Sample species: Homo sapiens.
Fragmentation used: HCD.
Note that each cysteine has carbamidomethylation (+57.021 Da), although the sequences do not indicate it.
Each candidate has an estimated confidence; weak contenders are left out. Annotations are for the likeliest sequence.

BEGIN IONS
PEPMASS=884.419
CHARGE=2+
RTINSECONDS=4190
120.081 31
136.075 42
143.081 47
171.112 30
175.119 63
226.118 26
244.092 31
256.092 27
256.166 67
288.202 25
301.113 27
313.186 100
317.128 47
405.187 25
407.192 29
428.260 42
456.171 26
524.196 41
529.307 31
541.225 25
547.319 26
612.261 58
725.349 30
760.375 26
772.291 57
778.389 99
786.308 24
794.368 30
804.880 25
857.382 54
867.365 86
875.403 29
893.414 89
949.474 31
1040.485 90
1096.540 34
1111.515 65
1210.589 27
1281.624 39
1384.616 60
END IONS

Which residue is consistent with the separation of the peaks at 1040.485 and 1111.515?
The two peaks differ by 71.030; this matches alanine (A), residue mass 71.037.

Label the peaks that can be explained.
175.119 y1; 288.202 y2; 547.319 y5; 778.389 y7; 893.414 y8; 1040.485 y9; 1111.515 y10; 1384.616 y13; 143.081 b1; 256.166 b2; 313.186 b3; 428.260 y4-H2O; 529.307 y5-H2O; 760.375 y7-H2O; 804.880 y16-NH3 2+; 875.403 parent-H2O 2+; 171.112 int(LG); 244.092 int(AGD); 301.113 int(GAGD); 120.081 imm(F)

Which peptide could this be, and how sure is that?
  [Carbamyl]-VLGAGDTAFDCATSALR - 0.99